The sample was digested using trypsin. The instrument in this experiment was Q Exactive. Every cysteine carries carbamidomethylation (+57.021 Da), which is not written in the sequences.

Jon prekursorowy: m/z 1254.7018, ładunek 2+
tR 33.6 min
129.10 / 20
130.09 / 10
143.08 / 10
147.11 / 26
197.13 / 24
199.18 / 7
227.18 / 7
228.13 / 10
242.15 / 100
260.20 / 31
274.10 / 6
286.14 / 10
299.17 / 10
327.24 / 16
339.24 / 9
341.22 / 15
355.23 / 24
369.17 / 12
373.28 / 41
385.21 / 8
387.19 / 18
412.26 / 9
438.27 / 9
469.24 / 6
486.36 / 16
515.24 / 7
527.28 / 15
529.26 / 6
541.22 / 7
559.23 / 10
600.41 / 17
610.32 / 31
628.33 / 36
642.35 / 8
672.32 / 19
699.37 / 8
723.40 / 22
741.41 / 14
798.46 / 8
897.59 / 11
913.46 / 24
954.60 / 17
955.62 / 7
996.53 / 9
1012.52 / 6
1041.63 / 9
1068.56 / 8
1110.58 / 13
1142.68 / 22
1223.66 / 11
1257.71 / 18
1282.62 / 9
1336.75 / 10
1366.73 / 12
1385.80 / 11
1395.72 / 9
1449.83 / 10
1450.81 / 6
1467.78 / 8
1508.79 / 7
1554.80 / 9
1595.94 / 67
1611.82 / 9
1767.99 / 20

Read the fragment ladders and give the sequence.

Precursor m/z 1254.7018, charge 2+, neutral mass 2507.389 Da.

The y ladder begins at 19.018 (water plus a proton) and is read from the C-terminus:
y1 147.11: +128.09 = K
y2 260.20: +113.09 = L/I
y3 373.28: +113.08 = L/I
y4 486.36: +113.08 = L/I
y5 600.41: +114.05 = N
y? 954.60: +354.19 = unidentified residues
y? 1041.63: +87.03 = S
y? 1142.68: +101.05 = T
y? 1257.71: +115.03 = D
y? 1385.80: +128.09 = K
y? 1595.94: +210.14 = a gap that may be L/I + P (this step gives no order)
y? 1767.99: +172.05 = a gap that may be D + G (this step gives no order)
Difference between MH+ and the last y ion: 740.41 = unidentified residues

Starting from a proton (1.007), the b series reads from the N-terminus:
b2 143.08: +142.07 = a mass that would fit A + A
b3 242.15: +99.07 = V
b4 355.23: +113.08 = L/I
b5 412.26: +57.03 = G
b6 527.28: +115.02 = D
b7 628.33: +101.05 = T
b8 741.41: +113.08 = L/I
b10 913.46: +172.05 = a gap that may be D + G (this step gives no order)
b? 1366.73: +453.27 = unidentified residues
b? 1467.78: +101.05 = T
b? 1554.80: +87.02 = S
b? 1611.82: +57.02 = G

Between the cleavages of b 1611.82 and y 600.41, by the precursor mass: 297.17 = unidentified residues

Partial sequence: {142.07}VLGDTL{172.05}{210.14}KDTSG{297.17}NLLLK. I and L are not distinguished.

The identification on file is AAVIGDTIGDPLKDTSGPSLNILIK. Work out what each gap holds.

AA weighs 142.074, for the gap of 142.07.
GD weighs 172.048, for the gap of 172.05.
PL weighs 210.137, for the gap of 210.14.
PSL weighs 297.169, for the gap of 297.17.
Whole peptide: calculated 2507.385 Da, measured 2507.389.

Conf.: 0.99
Fragment assignments: 129.10 [y1-H2O] | 130.09 [y1-NH3] | 143.08 [b2] | 147.11 [y1] | 199.18 [internal IL-CO] | 227.18 [internal IL] | 228.13 [internal LN] | 242.15 [b3] | 260.20 [y2] | 274.10 [internal GDT] | 286.14 [internal IGD] | 327.24 [a4] | 339.24 [internal PLK] | 341.22 [internal LNI] | 355.23 [b4] | 373.28 [y3] | 385.21 [internal VIGD] | 387.19 [internal IGDT] | 412.26 [b5] | 486.36 [y4] | 527.28 [b6] | 600.41 [y5] | 610.32 [b7-H2O] | 628.33 [b7] | 642.35 [internal PLKDTS] | 723.40 [b8-H2O] | 741.41 [b8] | 913.46 [b10] | 954.60 [y9] | 1041.63 [y10] | 1068.56 [b22^2] | 1142.68 [y11] | 1257.71 [y12] | 1366.73 [b14] | 1385.80 [y13] | 1467.78 [b15] | 1554.80 [b16] | 1595.94 [y15] | 1611.82 [b17] | 1767.99 [y17]